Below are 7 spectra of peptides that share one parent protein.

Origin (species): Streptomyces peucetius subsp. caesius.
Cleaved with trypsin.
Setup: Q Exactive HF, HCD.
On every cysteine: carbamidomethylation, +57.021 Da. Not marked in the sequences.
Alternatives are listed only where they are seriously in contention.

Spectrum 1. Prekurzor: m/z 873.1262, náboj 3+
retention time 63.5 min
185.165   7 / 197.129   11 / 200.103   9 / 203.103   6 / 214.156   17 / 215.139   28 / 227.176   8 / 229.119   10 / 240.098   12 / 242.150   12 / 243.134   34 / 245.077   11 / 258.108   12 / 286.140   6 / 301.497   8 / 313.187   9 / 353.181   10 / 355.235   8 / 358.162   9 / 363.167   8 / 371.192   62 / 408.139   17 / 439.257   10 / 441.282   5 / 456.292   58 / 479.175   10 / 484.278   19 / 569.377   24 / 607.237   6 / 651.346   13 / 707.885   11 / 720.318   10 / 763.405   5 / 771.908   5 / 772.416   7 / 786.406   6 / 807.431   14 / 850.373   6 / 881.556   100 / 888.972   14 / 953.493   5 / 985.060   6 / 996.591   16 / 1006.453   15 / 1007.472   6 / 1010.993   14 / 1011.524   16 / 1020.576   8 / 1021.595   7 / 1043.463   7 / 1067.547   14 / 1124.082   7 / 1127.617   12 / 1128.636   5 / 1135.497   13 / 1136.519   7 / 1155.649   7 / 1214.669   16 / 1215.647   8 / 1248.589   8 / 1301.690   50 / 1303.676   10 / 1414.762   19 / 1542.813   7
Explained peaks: y8 (881.556) | b3 (371.192) | y4 (456.292) | y12 (1301.690) | b2 (243.134) | a2 (215.139) | y5 (569.377) | y13 (1414.762) | b4 (484.278) | int(DEY) (408.139) | int(QL-CO) (214.156) | y9 (996.591) | y11 (1214.669) | y19(2+) (1067.547) | y16(2+) (888.972) | y15(2+) (807.431) | y18(2+) (1010.993) | y12(2+) (651.346) | int(EQ-H2O) (240.098) | y10 (1127.617) | int(QL) (242.150) | int(EQ) (258.108) | y13(2+) (707.885) | int(DE) (245.077) | int(DEYA) (479.175) | int(LD) (229.119) | b3-H2O (353.181) | int(AQI) (313.187) | int(LDE) (358.162) | int(AQ) (200.103) | int(YAQ) (363.167) | int(LL) (227.176) | int(QLL) (355.235) | y20(2+) (1124.082) | y14(2+)+i (772.416) | y14 (1542.813) | y14(2+) (771.908) | y8(2+) (441.282) | y14-NH3(2+) (763.405) | y17(2+) (953.493)
Leading candidate: LEQLLDEYAQISSMDPSKLPAIR
Probability correct: 99%

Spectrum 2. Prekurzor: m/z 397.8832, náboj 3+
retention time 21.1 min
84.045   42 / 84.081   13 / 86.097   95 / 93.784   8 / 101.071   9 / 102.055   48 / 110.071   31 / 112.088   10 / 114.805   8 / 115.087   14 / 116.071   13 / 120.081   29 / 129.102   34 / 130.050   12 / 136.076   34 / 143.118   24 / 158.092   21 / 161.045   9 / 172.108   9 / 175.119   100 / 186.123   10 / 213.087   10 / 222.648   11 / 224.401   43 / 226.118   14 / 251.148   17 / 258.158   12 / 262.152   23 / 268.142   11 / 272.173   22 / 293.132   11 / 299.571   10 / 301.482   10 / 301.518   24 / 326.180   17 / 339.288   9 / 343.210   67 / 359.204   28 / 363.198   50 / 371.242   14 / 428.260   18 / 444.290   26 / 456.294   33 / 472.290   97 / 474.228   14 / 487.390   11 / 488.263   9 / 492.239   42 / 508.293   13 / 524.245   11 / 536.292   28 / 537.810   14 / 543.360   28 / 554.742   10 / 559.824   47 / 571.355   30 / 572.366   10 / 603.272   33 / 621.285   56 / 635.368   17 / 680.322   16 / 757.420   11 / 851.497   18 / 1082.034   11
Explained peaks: y1 (175.119) | b4 (472.290) | imm. L/I (86.097) | y5 (621.285) | y3 (363.198) | imm. E (102.055) | y4 (492.239) | imm. E-H2O (84.045) | y5-H2O (603.272) | b5 (571.355) | a5 (543.360) | b3 (359.204) | a4 (444.290) | y2 (262.152) | y1-NH3 (158.092) | int(RTL) (371.242) | y4-H2O (474.228) | b2 (258.158) | imm. R-NH3 (112.088)
Leading candidate: TRTLVEETSR
Probability correct: 99%

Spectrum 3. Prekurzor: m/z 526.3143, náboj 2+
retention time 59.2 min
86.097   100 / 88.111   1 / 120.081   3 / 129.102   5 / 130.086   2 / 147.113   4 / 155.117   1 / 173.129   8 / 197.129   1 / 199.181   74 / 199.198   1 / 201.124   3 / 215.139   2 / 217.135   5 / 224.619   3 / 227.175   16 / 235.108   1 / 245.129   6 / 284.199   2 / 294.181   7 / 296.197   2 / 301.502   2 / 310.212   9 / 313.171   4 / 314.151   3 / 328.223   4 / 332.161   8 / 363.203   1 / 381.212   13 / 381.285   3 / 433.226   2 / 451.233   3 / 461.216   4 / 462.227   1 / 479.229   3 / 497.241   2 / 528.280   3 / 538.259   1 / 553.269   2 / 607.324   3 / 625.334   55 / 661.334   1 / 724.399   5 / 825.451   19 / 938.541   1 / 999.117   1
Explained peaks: imm. L/I (86.097) | a2 (199.181) | y5 (625.334) | y7 (825.451) | b2 (227.175) | y3 (381.212) | b3-H2O (310.212) | int(PFS) (332.161) | int(TV-CO) (173.129) | y2 (294.181) | int(PF) (245.129) | int(PF-CO) (217.135) | y1-H2O (129.102) | y6 (724.399) | y5(2+) (313.171) | b3 (328.223) | y1 (147.113) | int(PFS-H2O) (314.151) | imm. F (120.081) | int(PFSF) (479.229) | y4 (528.280) | y5-H2O (607.324) | int(TV) (201.124) | int(IT) (215.139) | y1-NH3 (130.086) | y8 (938.541) | y3-H2O (363.203) | int(VP) (197.129) | int(FS) (235.108)
Leading candidate: LITVPFSFK
Probability correct: 99%

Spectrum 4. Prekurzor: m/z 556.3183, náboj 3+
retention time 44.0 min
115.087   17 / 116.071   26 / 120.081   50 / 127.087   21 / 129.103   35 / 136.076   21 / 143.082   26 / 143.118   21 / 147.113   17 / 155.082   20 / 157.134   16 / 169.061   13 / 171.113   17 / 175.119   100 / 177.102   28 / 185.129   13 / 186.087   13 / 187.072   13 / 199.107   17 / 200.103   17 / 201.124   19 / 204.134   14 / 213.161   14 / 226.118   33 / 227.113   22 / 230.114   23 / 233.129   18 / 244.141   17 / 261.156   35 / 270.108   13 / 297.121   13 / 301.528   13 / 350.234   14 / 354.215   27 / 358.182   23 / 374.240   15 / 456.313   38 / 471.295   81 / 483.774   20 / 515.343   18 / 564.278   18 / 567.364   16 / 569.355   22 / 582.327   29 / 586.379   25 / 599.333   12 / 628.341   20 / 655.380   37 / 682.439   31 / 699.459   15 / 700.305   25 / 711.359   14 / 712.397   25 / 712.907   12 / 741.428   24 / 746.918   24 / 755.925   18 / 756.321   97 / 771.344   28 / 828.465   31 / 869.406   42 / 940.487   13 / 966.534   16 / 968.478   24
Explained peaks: y1 (175.119) | b7 (756.321) | b8 (869.406) | y8(2+) (456.313) | y12(2+) (655.380) | y6-NH3 (682.439) | y5 (586.379) | y13(2+) (712.397) | b14(2+) (746.918) | b9 (968.478) | b3 (358.182) | b2-NH3 (227.113) | y5-NH3 (569.355) | y4 (515.343) | b2 (244.141) | y6 (699.459) | y6(2+) (350.234) | a9 (940.487)
Leading candidate: SRNPEGDIVLAALRR
Probability correct: 99%

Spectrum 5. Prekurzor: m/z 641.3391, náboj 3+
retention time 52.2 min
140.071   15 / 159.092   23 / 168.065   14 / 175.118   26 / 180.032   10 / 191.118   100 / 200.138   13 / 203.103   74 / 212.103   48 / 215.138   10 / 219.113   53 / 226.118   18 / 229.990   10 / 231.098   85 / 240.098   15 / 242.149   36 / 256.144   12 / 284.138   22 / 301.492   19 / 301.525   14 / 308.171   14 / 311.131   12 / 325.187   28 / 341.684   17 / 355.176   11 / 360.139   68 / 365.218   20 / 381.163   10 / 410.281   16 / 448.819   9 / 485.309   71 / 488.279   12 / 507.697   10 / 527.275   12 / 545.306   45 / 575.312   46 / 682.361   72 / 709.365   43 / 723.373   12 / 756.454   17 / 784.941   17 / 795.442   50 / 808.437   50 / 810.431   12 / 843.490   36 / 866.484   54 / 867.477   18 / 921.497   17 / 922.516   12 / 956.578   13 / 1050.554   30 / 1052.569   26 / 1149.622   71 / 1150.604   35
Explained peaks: a2 (191.118) | y6 (682.361) | y10 (1149.622) | y8 (866.484) | b2 (219.113) | y7 (795.442) | int(NP) (212.103) | y10(2+) (575.312) | y5 (545.306) | b13-NH3(2+) (709.365) | int(LQ) (242.149) | y1 (175.118) | y9 (1052.569) | imm. W (159.092) | int(PW) (284.138) | y6(2+) (341.684) | int(LHG) (308.171) | y13-NH3(2+) (723.373) | int(PW-CO) (256.144) | y4 (488.279) | int(PWA) (355.176)
Leading candidate: AFLQQANPWALHGIAER
Probability correct: 99%
Another precursor seems to contribute: LPNISASIPQLK, charge 2, m/z 640.88; its peaks: b3 (325.187) | y4 (485.309) | y8 (843.490) | y9 (956.578)

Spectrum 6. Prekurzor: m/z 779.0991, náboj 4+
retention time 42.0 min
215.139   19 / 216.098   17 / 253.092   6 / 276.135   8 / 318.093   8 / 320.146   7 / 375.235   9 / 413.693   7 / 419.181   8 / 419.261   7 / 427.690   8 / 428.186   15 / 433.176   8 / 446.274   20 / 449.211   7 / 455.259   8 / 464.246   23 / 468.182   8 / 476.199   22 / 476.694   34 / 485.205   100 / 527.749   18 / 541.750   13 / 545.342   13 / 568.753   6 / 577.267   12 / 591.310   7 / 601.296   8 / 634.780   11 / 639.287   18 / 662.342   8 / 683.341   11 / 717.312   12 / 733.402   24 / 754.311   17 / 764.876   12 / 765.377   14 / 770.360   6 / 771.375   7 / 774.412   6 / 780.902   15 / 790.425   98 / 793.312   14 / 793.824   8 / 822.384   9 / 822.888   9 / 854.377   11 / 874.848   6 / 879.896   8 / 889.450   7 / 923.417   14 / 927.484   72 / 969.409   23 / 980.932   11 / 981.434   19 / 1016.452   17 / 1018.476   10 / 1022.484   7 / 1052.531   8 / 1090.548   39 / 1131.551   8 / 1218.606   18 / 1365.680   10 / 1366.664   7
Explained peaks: b8(2+) (485.205) | y8 (790.425) | y9 (927.484) | y10 (1090.548) | b8-NH3(2+) (476.694) | y7 (733.402) | y9(2+) (464.246) | b8 (969.409) | b8-H2O(2+) (476.199) | y4 (446.274) | y17(2+)+i (981.434) | y11 (1218.606) | y18(2+) (1016.452) | b2 (216.098) | b14(2+) (793.312) | y16(2+) (923.417) | y13(2+)+i (765.377) | y5 (545.342) | b9(2+) (541.750) | b10(2+) (577.267) | y13(2+) (764.876) | b6 (717.312) | y17(2+) (980.932) | b11(2+) (634.780) | b7 (854.377) | y12(2+) (683.341) | y12 (1365.680) | y14(2+)+i (822.888) | y3 (375.235) | y14(2+) (822.384) | int(FQ) (276.135) | b7-NH3(2+) (419.181) | int(DSD) (318.093) | y11-NH3(2+) (601.296) | b7(2+) (427.690) | y15(2+) (879.896) | b10-NH3(2+) (568.753) | int(HD) (253.092) | b15(2+) (874.848)
Leading candidate: NTDTREHDIADSDDYFQYHGGMVATVR
Probability correct: 99%

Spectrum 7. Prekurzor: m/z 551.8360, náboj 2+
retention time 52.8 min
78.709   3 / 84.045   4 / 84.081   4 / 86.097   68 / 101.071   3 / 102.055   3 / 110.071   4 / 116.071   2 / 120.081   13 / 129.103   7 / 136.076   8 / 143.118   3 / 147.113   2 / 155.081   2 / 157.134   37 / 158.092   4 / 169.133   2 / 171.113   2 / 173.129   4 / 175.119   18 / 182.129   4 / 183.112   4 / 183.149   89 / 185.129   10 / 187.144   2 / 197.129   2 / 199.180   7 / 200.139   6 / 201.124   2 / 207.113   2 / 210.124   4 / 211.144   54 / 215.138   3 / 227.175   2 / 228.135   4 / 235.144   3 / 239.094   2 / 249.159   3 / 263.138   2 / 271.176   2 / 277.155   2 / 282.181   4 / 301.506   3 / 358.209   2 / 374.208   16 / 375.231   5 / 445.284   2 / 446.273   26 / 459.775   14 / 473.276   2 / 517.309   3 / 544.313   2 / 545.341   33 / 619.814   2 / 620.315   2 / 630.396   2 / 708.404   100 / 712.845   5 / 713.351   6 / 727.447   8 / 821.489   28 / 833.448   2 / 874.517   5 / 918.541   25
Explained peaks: y6 (708.404) | int(LP-CO) (183.149) | imm. L/I (86.097) | int(LP) (211.144) | a2 (157.134) | y5 (545.341) | y7 (821.489) | y4 (446.273) | y8 (918.541) | y1 (175.119) | int(PLY) (374.208) | y8(2+) (459.775) | b2 (185.129) | imm. Y (136.076) | y3 (375.231) | b3 (282.181) | int(SL-CO) (173.129) | int(SL-H2O) (183.112) | y1-NH3 (158.092) | int(LY-CO) (249.159) | int(YV-CO) (235.144) | int(VA-CO) (143.118) | int(SL) (201.124) | int(PLYV) (473.276) | int(LY) (277.155) | y3-NH3 (358.209) | int(YV) (263.138) | y2-NH3 (271.176) | int(PLYVA) (544.313) | int(VA) (171.113)
Leading candidate: ALPLYVASLR
Probability correct: 99%

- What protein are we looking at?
  Cobaltochelatase subunit CobN (cobN, A0ABY6I545).

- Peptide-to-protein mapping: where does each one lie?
  ALPLYVASLR (200-209), LITVPFSFK (299-307), SRNPEGDIVLAALRR (466-480), LEQLLDEYAQISSMDPSKLPAIR (610-632), NTDTREHDIADSDDYFQYHGGMVATVR (1039-1065), TRTLVEETSR (1087-1096), AFLQQANPWALHGIAER (1159-1175).

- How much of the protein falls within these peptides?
  Coverage by residue: 111 of 1212 (9%).